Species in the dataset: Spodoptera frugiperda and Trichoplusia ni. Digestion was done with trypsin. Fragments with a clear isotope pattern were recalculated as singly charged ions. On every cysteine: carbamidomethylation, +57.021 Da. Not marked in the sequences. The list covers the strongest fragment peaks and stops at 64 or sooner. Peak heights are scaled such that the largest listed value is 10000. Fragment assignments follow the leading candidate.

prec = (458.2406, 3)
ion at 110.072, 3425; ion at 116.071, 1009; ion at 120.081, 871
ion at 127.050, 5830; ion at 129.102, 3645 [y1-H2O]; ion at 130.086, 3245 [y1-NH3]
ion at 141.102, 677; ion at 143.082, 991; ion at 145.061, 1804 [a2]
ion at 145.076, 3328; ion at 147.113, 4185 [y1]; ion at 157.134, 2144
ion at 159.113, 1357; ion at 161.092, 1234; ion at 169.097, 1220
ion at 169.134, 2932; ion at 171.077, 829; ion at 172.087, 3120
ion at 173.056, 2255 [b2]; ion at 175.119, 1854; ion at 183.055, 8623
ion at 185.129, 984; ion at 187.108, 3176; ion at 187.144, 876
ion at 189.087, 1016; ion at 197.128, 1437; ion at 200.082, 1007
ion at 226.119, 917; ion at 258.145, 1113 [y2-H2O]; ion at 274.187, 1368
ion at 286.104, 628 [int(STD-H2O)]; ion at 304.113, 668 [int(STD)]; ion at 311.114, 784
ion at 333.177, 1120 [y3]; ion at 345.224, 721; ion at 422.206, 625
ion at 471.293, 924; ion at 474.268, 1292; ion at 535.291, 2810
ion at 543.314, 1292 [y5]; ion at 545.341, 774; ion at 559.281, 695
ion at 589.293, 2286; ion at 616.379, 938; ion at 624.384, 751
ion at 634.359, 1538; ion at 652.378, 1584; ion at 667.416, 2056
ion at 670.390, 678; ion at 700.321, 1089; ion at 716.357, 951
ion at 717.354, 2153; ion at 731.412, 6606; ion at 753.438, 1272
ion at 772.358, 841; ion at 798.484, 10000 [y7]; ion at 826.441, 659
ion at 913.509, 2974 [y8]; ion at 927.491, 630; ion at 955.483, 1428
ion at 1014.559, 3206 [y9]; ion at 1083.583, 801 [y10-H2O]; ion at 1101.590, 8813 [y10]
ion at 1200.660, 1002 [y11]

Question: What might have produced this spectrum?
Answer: GDVSTDVRPLGEK
Confidence: confident

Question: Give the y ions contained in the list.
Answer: y1, y3, y5, y7, y8, y9, y10 and y11.

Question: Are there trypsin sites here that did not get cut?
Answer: No missed sites.

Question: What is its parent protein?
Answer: Mitochondrial import inner membrane translocase subunit Tim21 (LOC118273091, A0A9R0D9Y7, Spodoptera frugiperda), residues 50 to 62 (shared; other genes: 1).